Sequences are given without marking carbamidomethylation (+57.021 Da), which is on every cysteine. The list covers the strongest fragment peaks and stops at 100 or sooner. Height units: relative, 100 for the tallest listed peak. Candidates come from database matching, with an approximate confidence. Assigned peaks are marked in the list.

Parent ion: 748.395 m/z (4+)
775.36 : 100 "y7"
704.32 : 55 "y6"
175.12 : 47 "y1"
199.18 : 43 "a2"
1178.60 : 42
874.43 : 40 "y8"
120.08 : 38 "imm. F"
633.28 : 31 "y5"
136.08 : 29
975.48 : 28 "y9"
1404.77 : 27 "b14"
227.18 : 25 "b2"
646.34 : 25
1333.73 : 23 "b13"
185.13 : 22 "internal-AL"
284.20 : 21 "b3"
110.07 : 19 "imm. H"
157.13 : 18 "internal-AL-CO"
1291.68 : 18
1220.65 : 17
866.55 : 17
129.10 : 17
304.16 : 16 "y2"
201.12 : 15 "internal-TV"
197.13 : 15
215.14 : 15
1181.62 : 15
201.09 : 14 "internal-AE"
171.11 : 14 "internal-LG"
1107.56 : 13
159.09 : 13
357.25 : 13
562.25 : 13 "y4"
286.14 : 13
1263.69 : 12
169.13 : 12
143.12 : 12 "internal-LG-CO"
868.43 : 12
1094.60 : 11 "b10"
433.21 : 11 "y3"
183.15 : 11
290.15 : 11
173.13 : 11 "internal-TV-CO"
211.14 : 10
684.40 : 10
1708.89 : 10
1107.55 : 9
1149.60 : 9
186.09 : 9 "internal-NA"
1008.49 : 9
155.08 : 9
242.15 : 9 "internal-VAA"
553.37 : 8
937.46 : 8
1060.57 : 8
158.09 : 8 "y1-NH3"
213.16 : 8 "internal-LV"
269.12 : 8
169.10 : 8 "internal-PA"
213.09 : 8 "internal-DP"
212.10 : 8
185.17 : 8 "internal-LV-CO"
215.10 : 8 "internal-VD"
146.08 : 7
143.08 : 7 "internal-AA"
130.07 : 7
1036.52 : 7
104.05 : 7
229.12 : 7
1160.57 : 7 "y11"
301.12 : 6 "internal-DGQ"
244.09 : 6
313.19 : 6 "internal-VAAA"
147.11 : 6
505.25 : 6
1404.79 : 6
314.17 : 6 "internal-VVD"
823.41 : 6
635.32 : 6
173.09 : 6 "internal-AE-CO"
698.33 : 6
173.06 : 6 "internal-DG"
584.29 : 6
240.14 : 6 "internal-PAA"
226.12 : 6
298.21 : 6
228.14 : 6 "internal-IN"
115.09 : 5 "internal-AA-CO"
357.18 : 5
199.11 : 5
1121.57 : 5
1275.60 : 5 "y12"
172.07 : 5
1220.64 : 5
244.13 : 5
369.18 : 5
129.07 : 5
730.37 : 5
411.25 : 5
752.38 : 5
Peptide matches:
1. ILGINALFHDPAAALVVDGQTVAAAEEER (confident, 99%)
Modified residues: none
Theoretical neutral mass: 2989.5509 Da
Explained intensity: 58%
Cleavages seen: 16 of 28
Protein: Decarbamoylnovobiocin carbamoyltransferase (novN, A0ABY3YVV6)
Species: Streptomyces rimosus
Neutral mass: 2989.551 Da
Order not fixed by the main ion series: I4-D10, P11-A13, L15-V17, G19-Q20

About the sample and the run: Sample from Streptomyces rimosus subsp. rimosus. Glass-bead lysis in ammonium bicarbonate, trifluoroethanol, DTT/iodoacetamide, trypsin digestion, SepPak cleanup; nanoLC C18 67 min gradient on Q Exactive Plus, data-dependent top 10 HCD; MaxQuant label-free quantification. Digestion of the proteins employed trypsin. Fragment peaks have been charge-reduced to 1+ wherever their charge could be determined.